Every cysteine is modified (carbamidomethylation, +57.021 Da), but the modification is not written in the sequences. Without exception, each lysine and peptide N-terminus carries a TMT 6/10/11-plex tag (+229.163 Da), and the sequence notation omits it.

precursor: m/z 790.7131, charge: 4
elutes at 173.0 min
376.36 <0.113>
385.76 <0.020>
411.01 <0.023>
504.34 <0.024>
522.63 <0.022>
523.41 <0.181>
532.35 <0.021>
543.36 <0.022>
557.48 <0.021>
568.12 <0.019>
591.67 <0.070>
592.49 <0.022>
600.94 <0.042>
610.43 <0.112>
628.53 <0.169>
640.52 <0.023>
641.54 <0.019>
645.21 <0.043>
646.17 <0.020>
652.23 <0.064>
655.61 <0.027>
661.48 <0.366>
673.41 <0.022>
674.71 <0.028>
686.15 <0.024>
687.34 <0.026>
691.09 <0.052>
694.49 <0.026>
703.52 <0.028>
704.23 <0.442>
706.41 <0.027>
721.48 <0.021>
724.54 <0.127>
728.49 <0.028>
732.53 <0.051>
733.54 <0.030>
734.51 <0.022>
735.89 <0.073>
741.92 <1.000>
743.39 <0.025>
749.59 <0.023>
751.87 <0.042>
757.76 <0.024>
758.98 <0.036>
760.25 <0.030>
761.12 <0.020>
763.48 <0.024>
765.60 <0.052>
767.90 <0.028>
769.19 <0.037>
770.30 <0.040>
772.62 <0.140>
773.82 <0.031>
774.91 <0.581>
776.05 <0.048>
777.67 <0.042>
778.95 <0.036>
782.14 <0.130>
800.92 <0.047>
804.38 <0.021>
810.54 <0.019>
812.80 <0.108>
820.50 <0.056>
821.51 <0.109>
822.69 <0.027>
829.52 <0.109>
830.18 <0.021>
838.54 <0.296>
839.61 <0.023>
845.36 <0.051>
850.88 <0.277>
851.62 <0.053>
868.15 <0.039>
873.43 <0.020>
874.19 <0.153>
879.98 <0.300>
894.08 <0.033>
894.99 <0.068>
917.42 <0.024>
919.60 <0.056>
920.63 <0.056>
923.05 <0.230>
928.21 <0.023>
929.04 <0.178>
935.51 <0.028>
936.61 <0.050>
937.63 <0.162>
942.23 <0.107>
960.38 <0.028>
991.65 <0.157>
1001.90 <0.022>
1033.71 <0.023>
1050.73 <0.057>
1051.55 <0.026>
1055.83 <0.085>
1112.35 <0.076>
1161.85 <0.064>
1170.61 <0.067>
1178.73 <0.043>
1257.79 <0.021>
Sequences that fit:
- KHPTVLFVYGGPQVQLVNNSFK | 99%
Modifications: only the fixed ones; Molecular formula: C140[13C]12H238N33[15N]3O36; Theoretical neutral mass: 3158.8213 Da; Taxon: Homo sapiens; Measured neutral mass: 3158.823 Da
What each peak is:
376.36  y1
523.41  y2
610.43  y3
628.53  b13^3+
661.48  b14^3+
704.23  b15^3+
724.54  b2 or y4
741.92  b16^3+
772.62  b9^2+
774.91  b17^3+
821.51  y5-17 or b3
829.52  b11^2+
838.54  y5
839.61  y5 iso1
850.88  b19^3+
879.98  b20^3+
919.60  y6-18
929.04  b21^3+
937.63  y6
942.23  b13^2+
991.65  b14^2+
1050.73  y7
1051.55  y7 iso1
1055.83  b15^2+
1178.73  y8

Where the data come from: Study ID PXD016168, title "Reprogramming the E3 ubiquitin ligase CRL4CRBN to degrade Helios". Biological source: Homo sapiens. Proteolysis: trypsin. Precursors were fragmented using CID; instrument: Orbitrap Fusion Lumos. Low-resolution MS/MS; allow 0.5 m/z on fragment masses.